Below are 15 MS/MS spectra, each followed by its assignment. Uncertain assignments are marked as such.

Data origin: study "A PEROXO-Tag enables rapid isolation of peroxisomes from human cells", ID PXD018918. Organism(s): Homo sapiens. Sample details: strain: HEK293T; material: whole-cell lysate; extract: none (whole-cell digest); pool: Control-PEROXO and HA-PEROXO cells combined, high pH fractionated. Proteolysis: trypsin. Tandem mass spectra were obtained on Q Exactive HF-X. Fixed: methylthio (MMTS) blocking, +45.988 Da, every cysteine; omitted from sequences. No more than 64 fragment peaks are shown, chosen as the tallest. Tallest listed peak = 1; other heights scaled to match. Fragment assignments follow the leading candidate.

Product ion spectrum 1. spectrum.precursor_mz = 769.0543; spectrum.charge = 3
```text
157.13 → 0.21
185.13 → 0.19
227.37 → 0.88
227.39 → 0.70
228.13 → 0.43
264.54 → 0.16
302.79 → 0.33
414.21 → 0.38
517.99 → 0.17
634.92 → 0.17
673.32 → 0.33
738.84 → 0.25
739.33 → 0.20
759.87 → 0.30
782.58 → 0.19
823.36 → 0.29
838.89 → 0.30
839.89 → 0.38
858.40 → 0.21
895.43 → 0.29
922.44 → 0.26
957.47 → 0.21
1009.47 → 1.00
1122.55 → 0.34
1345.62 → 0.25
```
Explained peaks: {"1345.62": "y13", "673.32": "y13(2+)", "738.84": "y14(2+)", "838.89": "y16(2+)", "895.43": "y17(2+)", "185.13": "b2", "157.13": "a2"}
Ranking:
1. LATDLLSLMPSLTSGEVAHCAK isolated at M+2 (0.90)

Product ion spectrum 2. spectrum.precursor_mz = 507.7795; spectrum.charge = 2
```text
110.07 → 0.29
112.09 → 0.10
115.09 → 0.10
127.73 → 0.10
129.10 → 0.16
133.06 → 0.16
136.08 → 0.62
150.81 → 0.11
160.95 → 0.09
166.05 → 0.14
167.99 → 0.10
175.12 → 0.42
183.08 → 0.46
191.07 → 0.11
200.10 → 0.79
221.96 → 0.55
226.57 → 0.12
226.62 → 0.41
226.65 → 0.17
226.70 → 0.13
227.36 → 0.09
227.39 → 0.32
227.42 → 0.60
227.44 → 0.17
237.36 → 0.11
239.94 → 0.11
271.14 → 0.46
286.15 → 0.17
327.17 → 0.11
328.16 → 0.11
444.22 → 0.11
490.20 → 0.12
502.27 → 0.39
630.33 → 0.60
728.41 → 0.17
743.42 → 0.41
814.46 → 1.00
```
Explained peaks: {"175.12": "y1", "502.27": "y4", "630.33": "y5", "743.42": "y6", "814.46": "y7", "200.10": "b2", "271.14": "b3", "286.15": "y2-NH3", "183.08": "b2-NH3", "112.09": "Imm-R-NH3"}
Ranking:
1. AQALQAQQR isolated at M+1 (0.99)

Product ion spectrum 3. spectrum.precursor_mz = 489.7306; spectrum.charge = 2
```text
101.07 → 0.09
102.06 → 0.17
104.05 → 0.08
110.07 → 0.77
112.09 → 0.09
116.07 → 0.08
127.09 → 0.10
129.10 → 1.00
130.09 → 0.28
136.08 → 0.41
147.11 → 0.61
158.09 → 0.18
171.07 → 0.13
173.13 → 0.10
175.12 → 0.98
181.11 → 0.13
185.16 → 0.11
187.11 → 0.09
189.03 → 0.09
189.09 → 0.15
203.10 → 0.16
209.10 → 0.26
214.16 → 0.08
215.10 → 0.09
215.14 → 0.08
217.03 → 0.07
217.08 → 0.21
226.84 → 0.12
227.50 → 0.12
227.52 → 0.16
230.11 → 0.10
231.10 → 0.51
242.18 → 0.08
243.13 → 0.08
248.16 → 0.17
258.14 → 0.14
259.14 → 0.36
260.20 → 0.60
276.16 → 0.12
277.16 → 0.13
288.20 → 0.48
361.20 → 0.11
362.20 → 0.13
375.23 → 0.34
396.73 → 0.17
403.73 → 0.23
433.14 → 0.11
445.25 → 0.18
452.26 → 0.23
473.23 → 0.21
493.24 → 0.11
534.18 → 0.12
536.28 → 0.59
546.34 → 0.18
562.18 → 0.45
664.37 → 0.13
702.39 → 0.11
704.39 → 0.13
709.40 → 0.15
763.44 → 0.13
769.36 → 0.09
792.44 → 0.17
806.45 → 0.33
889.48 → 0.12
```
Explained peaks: {"147.11": "y1", "493.24": "y5", "769.36": "y7", "209.10": "b2", "129.10": "y1-H2O", "130.09": "y1-NH3", "181.11": "a2", "102.06": "Imm-E", "104.05": "Imm-M", "110.07": "Imm-H"}
Ranking:
1. HAFEAGSMK isolated at M+1 (0.35)

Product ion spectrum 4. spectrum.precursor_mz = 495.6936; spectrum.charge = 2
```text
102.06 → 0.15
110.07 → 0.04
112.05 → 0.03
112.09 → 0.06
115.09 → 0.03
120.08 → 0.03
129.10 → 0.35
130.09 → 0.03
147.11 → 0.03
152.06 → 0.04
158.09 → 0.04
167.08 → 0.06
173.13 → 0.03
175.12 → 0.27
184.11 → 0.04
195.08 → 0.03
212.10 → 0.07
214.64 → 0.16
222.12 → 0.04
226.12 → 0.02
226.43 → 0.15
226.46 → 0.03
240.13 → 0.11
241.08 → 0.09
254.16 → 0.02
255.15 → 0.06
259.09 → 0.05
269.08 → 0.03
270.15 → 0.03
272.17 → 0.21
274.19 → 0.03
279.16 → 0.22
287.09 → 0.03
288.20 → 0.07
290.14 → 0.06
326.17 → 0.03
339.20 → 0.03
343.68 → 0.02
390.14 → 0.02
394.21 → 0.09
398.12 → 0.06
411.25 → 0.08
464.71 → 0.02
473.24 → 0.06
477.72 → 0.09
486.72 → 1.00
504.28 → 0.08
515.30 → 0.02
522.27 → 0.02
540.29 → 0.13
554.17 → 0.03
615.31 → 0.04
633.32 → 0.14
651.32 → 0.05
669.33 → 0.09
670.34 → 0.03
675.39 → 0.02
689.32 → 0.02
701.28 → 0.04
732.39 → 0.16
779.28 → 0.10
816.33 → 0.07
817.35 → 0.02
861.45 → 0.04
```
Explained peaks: {"175.12": "y1", "290.14": "y2", "554.17": "y4", "779.28": "y6", "390.14": "y6(2+)", "212.10": "b2", "158.09": "y1-NH3", "269.08": "y4-NH3(2+)", "195.08": "b2-NH3", "184.11": "a2", "112.09": "Imm-R-NH3"}
Ranking:
1. PNPQCDDR (0.55)

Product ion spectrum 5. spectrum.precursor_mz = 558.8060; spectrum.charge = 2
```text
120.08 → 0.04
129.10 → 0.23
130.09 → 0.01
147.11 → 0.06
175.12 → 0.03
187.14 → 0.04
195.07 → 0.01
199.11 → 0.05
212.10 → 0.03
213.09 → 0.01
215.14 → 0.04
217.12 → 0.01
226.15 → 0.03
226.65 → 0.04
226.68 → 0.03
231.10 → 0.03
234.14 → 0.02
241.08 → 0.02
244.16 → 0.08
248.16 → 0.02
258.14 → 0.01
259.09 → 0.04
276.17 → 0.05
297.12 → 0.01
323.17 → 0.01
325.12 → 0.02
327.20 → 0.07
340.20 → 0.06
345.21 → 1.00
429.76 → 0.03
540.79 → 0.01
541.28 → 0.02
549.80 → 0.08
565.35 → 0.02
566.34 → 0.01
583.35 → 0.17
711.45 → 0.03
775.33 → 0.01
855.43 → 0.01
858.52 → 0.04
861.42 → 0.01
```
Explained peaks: {"147.11": "y1", "244.16": "y2", "583.35": "y5", "711.45": "y6", "858.52": "y7", "429.76": "y7(2+)", "259.09": "b2", "129.10": "y1-H2O", "130.09": "y1-NH3", "226.15": "y2-H2O", "241.08": "b2-H2O", "855.43": "b7-H2O", "231.10": "a2", "549.80": "p-H2O(2+)", "340.20": "int. KPN", "120.08": "Imm-F"}
Ranking:
1. EEFKPNKPK (0.99)

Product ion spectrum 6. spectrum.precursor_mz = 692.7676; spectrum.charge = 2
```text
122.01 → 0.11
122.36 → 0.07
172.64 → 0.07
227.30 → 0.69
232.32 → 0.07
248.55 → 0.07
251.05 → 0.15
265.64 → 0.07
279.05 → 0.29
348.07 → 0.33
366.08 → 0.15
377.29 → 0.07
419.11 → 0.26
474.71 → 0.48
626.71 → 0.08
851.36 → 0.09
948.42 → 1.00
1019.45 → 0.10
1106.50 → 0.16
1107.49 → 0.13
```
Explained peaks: {"851.36": "y7", "948.42": "y8", "474.71": "y8(2+)", "1019.45": "y9", "279.05": "b2", "366.08": "b3", "348.07": "b3-H2O", "419.11": "b4-H2O", "122.01": "a1", "251.05": "a2"}
Ranking:
1. CESAPGCGVWQR (0.90)

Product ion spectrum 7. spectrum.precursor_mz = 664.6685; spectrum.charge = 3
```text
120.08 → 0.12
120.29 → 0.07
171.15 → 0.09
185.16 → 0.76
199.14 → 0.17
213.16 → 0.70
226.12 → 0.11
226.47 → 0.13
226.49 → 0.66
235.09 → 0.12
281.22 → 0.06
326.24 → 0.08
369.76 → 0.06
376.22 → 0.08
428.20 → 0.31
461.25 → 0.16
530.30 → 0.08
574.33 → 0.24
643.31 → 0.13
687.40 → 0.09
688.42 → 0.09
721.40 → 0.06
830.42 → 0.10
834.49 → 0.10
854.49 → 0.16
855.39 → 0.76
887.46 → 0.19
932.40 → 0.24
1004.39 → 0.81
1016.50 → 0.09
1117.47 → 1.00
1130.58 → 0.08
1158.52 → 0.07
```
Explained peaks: {"461.25": "y5", "574.33": "y6", "687.40": "y7", "834.49": "y8", "530.30": "y10(2+)", "932.40": "b8", "120.08": "Imm-F"}
Ranking:
1. RPTEICADPQFIIGGATR isolated at M+1 (0.90)

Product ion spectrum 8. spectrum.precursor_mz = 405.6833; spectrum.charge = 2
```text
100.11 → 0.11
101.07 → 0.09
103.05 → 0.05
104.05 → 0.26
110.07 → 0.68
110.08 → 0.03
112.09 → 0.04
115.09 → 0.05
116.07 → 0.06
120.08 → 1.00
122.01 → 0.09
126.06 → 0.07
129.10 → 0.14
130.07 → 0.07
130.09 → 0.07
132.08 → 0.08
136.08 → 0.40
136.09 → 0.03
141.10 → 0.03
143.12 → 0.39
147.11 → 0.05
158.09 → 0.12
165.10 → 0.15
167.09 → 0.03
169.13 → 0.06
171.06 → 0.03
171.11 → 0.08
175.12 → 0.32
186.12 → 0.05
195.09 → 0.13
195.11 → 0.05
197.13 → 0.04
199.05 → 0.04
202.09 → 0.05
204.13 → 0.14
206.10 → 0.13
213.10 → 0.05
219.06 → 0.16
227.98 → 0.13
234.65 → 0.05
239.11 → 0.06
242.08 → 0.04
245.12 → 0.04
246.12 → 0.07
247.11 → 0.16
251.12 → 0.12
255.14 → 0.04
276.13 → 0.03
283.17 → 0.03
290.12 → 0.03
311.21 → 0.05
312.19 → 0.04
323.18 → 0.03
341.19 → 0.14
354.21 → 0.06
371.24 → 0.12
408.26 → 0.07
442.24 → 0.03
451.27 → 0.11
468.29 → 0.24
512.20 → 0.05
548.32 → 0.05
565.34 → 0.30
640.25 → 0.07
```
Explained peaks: none
Ranking: unassigned

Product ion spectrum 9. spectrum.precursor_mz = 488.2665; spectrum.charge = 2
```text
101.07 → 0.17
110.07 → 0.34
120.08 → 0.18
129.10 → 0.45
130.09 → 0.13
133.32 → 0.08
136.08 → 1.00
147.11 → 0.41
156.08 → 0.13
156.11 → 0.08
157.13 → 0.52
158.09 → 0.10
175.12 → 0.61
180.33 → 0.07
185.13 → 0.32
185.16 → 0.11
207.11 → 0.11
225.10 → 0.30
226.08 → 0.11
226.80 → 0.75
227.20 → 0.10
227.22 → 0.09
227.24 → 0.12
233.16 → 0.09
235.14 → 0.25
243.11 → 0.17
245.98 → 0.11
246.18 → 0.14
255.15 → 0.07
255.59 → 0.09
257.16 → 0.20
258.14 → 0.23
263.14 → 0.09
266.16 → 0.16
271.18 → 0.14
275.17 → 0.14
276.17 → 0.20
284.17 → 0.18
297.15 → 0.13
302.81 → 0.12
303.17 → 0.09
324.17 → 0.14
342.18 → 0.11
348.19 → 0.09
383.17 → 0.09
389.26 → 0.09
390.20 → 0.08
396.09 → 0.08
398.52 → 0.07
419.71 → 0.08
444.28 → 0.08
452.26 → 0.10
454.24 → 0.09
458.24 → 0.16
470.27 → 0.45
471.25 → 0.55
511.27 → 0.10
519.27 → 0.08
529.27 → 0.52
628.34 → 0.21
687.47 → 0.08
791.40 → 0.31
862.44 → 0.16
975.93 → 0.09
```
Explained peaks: {"147.11": "y1", "284.17": "y2", "458.24": "y4", "529.27": "y5", "628.34": "y6", "791.40": "y7", "862.44": "y8", "185.13": "b2", "348.19": "b3", "129.10": "y1-H2O", "130.09": "y1-NH3", "266.16": "y2-H2O", "511.27": "y5-H2O", "157.13": "a2", "258.14": "int. VAS", "383.17": "int. ASSH", "110.07": "Imm-H", "136.08": "Imm-Y"}
Ranking:
1. LAYVASSHK (0.99)

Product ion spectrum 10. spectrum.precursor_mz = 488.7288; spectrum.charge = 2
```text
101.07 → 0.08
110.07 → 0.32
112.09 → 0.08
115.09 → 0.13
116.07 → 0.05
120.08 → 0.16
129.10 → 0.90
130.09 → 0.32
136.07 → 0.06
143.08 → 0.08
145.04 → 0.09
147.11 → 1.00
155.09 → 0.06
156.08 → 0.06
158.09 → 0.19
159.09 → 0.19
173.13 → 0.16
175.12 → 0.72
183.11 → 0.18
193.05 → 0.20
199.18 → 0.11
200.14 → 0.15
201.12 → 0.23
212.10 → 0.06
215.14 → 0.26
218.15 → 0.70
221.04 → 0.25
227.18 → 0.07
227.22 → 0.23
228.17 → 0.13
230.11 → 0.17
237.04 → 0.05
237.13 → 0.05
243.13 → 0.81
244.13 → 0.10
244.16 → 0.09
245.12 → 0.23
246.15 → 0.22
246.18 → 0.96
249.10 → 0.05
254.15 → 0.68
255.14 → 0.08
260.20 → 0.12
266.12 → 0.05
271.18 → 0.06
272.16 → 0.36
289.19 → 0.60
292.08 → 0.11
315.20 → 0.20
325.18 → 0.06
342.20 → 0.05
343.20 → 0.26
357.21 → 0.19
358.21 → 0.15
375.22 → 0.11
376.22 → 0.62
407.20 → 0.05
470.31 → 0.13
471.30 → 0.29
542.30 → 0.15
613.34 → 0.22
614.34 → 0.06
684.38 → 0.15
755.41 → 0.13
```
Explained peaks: {"175.12": "y1", "542.30": "y5", "613.34": "y6", "684.38": "y7", "755.41": "y8", "221.04": "b2", "292.08": "b3", "158.09": "y1-NH3", "255.14": "y2-NH3", "193.05": "a2", "101.07": "Imm-Q", "112.09": "Imm-R-NH3"}
Ranking:
1. CAAAAAQAPR isolated at M+1 (0.70)

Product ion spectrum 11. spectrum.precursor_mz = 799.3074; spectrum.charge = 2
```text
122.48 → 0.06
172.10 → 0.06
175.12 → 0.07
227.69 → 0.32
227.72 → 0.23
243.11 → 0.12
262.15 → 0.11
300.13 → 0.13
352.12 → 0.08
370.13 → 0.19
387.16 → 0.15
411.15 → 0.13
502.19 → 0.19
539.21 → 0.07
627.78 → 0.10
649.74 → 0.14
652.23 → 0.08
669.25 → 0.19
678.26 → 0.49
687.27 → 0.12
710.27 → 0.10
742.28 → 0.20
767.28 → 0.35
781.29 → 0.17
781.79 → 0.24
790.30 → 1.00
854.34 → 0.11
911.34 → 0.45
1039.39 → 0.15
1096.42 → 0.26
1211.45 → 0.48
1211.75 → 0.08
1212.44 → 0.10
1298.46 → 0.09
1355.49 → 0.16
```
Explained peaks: {"175.12": "y1", "262.15": "y2", "411.15": "y3", "539.21": "y4", "710.27": "y6", "767.28": "y7", "854.34": "y8", "911.34": "y9", "1039.39": "y10", "1096.42": "y11", "1211.45": "y12", "1298.46": "y13", "649.74": "y13(2+)", "1355.49": "y14", "678.26": "y14(2+)", "742.28": "y15(2+)", "243.11": "b3", "300.13": "b4", "387.16": "b5", "502.19": "b6", "687.27": "b8", "370.13": "b5-NH3", "669.25": "b8-H2O", "790.30": "p-H2O(2+)"}
Ranking:
1. GGQGSN(deam)GQGSGGNQCSR (0.99)

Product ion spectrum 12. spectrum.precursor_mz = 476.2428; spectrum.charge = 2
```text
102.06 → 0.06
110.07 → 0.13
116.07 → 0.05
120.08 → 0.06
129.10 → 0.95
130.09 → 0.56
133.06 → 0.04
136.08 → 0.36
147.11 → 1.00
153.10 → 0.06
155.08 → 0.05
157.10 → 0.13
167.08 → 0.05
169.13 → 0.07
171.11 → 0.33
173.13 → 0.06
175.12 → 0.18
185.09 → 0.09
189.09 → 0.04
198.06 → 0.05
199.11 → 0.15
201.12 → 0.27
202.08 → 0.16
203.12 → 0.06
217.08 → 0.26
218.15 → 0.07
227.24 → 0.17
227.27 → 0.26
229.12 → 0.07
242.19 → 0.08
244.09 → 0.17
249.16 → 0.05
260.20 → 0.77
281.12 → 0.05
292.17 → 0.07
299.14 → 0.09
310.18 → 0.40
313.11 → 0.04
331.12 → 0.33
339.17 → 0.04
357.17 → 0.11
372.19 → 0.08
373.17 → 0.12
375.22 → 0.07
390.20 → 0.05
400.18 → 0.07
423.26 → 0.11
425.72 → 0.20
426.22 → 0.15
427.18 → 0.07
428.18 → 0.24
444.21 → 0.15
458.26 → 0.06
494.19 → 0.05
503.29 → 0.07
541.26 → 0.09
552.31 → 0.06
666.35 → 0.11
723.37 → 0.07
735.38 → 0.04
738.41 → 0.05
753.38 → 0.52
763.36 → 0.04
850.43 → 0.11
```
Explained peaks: {"147.11": "y1", "310.18": "y2", "423.26": "y3", "552.31": "y4", "666.35": "y5", "753.38": "y6", "850.43": "y7", "425.72": "y7(2+)", "199.11": "b2", "400.18": "b4", "129.10": "y1-H2O", "130.09": "y1-NH3", "292.17": "y2-H2O", "735.38": "y6-H2O", "171.11": "a2", "372.19": "a4", "281.12": "int. PSN-H2O", "299.14": "int. PSN", "313.11": "int. SNE-H2O", "331.12": "int. SNE", "339.17": "int. NEL-H2O", "357.17": "int. NEL", "428.18": "int. PSNE", "444.21": "int. SNEL", "541.26": "int. PSNEL", "102.06": "Imm-E", "136.08": "Imm-Y"}
Ranking:
1. TPSNELYK (0.99)

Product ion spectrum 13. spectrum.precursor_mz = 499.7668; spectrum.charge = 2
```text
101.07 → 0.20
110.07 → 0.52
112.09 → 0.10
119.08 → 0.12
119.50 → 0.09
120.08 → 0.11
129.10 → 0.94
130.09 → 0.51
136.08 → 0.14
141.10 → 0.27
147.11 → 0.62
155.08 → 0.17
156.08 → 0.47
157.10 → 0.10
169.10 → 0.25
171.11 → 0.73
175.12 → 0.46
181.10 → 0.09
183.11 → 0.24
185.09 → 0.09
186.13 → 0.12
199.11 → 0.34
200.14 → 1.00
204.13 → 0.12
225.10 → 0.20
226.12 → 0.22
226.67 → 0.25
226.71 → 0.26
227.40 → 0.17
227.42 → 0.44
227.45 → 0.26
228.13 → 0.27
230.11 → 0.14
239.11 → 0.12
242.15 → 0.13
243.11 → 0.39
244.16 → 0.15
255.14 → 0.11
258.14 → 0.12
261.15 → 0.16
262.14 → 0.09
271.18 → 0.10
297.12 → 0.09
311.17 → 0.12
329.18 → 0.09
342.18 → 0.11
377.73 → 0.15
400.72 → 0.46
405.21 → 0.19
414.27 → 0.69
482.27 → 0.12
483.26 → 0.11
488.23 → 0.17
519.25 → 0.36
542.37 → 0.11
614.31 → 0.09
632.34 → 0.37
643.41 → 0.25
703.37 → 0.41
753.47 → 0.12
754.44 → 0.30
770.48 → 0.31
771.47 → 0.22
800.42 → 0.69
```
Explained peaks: {"147.11": "y1", "204.13": "y2", "261.15": "y3", "405.21": "y5", "519.25": "y6", "632.34": "y7", "703.37": "y8", "800.42": "y9", "400.72": "y9(2+)", "199.11": "b2", "129.10": "y1-H2O", "130.09": "y1-NH3", "181.10": "b2-H2O", "171.11": "a2"}
Ranking:
1. PTPALNSGGGK (0.99)

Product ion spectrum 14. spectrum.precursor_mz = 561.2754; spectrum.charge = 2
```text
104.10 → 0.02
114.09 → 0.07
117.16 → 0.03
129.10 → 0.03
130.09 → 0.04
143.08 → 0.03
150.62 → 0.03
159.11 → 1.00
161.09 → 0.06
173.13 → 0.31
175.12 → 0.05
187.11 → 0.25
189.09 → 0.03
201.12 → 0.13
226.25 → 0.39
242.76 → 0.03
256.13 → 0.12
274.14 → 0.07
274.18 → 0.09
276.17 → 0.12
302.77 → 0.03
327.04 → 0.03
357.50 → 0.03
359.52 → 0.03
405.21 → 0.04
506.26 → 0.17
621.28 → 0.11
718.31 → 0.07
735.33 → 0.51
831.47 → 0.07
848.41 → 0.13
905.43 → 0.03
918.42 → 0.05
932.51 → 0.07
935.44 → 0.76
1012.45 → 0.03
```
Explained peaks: {"175.12": "y1", "276.17": "y2", "405.21": "y3", "506.26": "y4", "621.28": "y5", "735.33": "y6", "848.41": "y7", "935.44": "y8", "187.11": "b2", "274.14": "b3", "256.13": "b3-H2O", "159.11": "a2", "173.13": "int. SL-CO", "201.12": "int. SL"}
Ranking:
1. SVSLNDTETR (0.99)

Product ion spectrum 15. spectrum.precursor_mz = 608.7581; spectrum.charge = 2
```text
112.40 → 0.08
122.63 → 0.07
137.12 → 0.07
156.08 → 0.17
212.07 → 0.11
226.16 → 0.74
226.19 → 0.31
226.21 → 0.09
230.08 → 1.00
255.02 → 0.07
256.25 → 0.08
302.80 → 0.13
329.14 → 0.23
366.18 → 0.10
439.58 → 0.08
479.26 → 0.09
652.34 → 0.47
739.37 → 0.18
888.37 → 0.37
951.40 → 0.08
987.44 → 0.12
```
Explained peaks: {"156.08": "y1", "652.34": "y7", "739.37": "y8", "888.37": "y9", "987.44": "y10", "230.08": "b2", "329.14": "b3", "212.07": "b2-H2O"}
Ranking:
1. DNVCSPGGATIH (0.90)